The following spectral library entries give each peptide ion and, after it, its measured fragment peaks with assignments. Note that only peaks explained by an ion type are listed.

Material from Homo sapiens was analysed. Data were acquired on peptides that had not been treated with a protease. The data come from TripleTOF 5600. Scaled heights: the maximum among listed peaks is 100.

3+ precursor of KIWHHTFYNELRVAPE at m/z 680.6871
<peaks>
* 136.078,"73" <imm(Y)>
* 245.118,"38" <y2+>
* 684.408,"62" <y6+>
* 813.448,"54" <y7+>
* 927.491,"33" <y8+>
* 1090.556,"72" <y9+>
* 1237.617,"41" <y10+>
* 1338.661,"53" <y11+>
* 1475.738,"35" <y12+>
* 1795.944,"59" <b14+>
* 2040.060,"100" <precursor+>
</peaks>
Certainty: confident

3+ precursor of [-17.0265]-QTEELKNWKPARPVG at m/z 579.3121
<peaks>
* 159.094,"4" <imm(W)>
* 195.080,"3" <b2-H2O+>
* 197.131,"2" <int(PV)>
* 213.088,"3" <b2+>
* 241.082,"6" <int(EE-H2O)>
* 259.095,"8" <int(EE)>
* 272.163,"4" <y3+>
* 301.133,"3" <int(NW)>
* 315.186,"2" <int(WK)>
* 324.123,"4" <b3-H2O+>
* 325.201,"10" <int(PAR)>
* 342.130,"7" <b3+>
* 411.241,"3" <y4-NH3+>
* 428.265,"2" <y4+>
* 453.167,"3" <b4-H2O+>
* 471.177,"11" <b4+>
* 499.303,"6" <y5+>
* 557.323,"6" <int(KNWK)>
* 584.260,"3" <b5+>
* 596.355,"100" <y6+>
* 724.449,"5" <y7+>
* 808.389,"4" <b7-H2O+>
* 826.394,"5" <b7+>
* 984.490,"2" <a8+>
* 995.449,"2" <b8-NH3+>
* 1012.476,"6" <b8+>
* 1024.570,"4" <y9+>
* 1152.646,"4" <y10+>
* 1265.763,"3" <y11+>
* 1735.927,"74" <precursor+>
</peaks>
Certainty: confident